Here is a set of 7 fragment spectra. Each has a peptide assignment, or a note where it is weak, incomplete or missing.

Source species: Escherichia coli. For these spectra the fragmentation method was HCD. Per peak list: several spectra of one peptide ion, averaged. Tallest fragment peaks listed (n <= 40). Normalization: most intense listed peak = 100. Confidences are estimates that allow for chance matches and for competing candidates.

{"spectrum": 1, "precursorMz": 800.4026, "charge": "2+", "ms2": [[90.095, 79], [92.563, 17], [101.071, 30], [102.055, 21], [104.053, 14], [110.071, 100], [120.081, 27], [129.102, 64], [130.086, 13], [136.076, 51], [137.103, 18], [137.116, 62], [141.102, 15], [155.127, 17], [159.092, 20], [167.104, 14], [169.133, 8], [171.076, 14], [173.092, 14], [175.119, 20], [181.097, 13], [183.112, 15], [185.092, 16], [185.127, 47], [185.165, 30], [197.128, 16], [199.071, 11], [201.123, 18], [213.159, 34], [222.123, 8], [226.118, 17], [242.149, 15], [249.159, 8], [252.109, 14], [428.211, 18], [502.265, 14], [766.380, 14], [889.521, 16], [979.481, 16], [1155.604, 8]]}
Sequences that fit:
#1 ESEVYILSK[Label:13C(6)15N(2)]DEGGR[Label:13C(6)15N(4)], probability 90%
Interpreted peaks: 185.127 y1, 242.149 y2, 428.211 y4, 766.380 y7, 1155.604 y10, 199.071 b2-18, 102.055 a1, 136.076 immonium Y

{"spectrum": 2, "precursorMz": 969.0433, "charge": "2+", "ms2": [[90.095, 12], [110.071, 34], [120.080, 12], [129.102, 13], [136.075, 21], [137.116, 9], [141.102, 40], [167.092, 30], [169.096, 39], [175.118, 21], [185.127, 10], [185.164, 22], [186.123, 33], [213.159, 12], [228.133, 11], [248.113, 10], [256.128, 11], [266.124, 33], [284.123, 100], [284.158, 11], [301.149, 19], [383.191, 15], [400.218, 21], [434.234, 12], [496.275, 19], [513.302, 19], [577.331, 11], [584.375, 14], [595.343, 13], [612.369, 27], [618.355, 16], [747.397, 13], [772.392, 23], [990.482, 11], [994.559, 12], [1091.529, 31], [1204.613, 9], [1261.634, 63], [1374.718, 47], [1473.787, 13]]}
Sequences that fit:
#1 LVDK[Label:13C(6)15N(2)]VIGITNEEAISTAR, probability 99%
Interpreted peaks: 175.118 y1, 434.234 y4, 618.355 y6, 747.397 y7, 990.482 y9, 1091.529 y10, 1204.613 y11, 1261.634 y12, 1374.718 y13, 1473.787 y14, 213.159 b2, 185.164 a2

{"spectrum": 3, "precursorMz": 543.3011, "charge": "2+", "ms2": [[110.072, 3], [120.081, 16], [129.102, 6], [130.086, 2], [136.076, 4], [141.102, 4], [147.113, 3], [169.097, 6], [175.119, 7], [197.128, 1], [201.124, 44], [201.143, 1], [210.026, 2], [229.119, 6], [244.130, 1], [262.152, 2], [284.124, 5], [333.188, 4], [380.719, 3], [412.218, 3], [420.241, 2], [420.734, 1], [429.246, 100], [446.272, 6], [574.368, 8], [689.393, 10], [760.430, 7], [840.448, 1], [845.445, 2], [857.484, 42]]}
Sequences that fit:
#1 [Carboxymethyl]-GIPADKISAR, probability 99%
Interpreted peaks: 175.119 y1, 333.188 y3, 446.272 y4, 574.368 y5, 689.393 y6, 760.430 y7, 380.719 y7^2+, 857.484 y8, 429.246 y8^2+, 229.119 b2, 840.448 b8, 420.241 y8-18^2+, 412.218 b8-17^2+, 201.124 a2, 141.102 int PA-28, 169.097 int PA, 244.130 int DK, 284.124 int PAD

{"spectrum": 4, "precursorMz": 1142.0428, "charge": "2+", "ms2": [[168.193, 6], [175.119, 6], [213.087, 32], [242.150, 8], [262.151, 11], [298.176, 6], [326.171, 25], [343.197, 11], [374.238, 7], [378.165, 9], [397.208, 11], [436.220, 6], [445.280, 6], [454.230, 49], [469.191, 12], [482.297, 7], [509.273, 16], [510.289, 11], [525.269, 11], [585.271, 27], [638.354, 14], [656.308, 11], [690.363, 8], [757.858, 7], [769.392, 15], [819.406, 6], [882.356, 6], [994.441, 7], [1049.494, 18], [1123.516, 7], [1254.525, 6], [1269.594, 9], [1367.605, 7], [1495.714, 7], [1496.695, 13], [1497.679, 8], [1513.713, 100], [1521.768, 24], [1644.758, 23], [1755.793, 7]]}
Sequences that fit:
#1 IAPDLQ[Deamidated]MPFEPSHENMANLK, probability 90%
Interpreted peaks: 374.238 y3, 445.280 y4, 690.363 y6, 819.406 y7, 1269.594 y11, 1513.713 y13, 1644.758 y14, 397.208 b4, 510.289 b5, 1123.516 y10-17, 1495.714 y13-18, 1496.695 y13-17, 1755.793 y15-18, 482.297 a5, 326.171 int PDL, 1497.679 y13-17 isotope

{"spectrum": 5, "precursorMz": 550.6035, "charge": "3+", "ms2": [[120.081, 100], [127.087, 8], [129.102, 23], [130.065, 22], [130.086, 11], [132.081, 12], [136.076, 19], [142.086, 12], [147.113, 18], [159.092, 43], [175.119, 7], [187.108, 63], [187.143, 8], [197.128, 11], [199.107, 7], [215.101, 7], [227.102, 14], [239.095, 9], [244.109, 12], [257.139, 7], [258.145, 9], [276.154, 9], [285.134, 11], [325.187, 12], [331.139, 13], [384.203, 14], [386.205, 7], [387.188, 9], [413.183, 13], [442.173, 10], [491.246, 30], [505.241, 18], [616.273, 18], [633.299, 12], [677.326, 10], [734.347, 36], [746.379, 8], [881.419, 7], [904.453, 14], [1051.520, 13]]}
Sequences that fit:
#1 LTQ[Methyl]PEWFGWSQEK, probability 99%
Interpreted peaks: 147.113 y1, 276.154 y2, 491.246 y4, 677.326 y5, 734.347 y6, 881.419 y7, 129.102 y1-18, 130.086 y1-17, 258.145 y2-18, 386.205 y3-18, 387.188 y3-17, 197.128 b2-18, 187.143 a2, 199.107 int PE-28, 227.102 int PE, 244.109 int GW, 331.139 int GWS, 413.183 int PEW, 120.081 immonium F, 159.092 immonium W

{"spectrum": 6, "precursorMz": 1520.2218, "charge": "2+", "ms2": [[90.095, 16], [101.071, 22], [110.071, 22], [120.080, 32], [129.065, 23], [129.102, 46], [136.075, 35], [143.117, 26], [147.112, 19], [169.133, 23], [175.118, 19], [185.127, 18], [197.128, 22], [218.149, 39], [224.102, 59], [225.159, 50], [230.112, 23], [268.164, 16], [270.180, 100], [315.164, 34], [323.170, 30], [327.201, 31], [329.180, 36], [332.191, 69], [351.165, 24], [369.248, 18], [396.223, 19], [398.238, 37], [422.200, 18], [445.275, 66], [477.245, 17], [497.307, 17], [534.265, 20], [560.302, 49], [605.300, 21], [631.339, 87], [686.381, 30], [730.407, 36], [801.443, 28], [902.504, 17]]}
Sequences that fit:
#1 VVGAM[Oxidation]SGPVAQYGDQEFTGAEQAVADINAK, probability 90%
Interpreted peaks: 147.112 y1, 218.149 y2, 332.191 y3, 445.275 y4, 560.302 y5, 631.339 y6, 730.407 y7, 801.443 y8, 327.201 b4, 129.102 y1-18, 315.164 y3-17, 230.112 int TGA, 268.164 int PVA, 396.223 int PVAQ, 101.071 immonium Q, 120.080 immonium F, 136.075 immonium Y

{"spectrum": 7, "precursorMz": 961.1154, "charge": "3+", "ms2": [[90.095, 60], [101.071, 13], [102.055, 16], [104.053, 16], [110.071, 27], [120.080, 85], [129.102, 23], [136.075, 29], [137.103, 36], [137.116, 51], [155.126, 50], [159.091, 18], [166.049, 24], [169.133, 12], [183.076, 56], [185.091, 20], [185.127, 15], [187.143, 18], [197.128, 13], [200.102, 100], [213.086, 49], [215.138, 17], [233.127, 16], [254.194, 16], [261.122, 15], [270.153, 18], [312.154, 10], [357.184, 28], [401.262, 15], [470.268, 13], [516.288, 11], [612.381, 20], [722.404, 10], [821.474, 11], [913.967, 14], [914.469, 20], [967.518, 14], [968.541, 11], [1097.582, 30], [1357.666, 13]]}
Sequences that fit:
#1 AQFPDTPYIARPGN[Deamidated]INAWDN[Deamidated]EDFVK[Deamidated], probability 25%
#2 AQFPDTPYIARPGNIN[Deamidated]AWDN[Deamidated]EDFVK[Deamidated], probability 20%
#3 AQFPDTPYIARPGN[Deamidated]IN[Deamidated]AWDNEDFVK[Deamidated], probability 10%
Positional isomers that this scan does not fully resolve.
Interpreted peaks (best match): 200.102 b2, 1357.666 b12, 914.469 b17^2+, 183.076 b2-17, 101.071 immonium Q, 102.055 immonium E, 120.080 immonium F, 136.075 immonium Y, 159.091 immonium W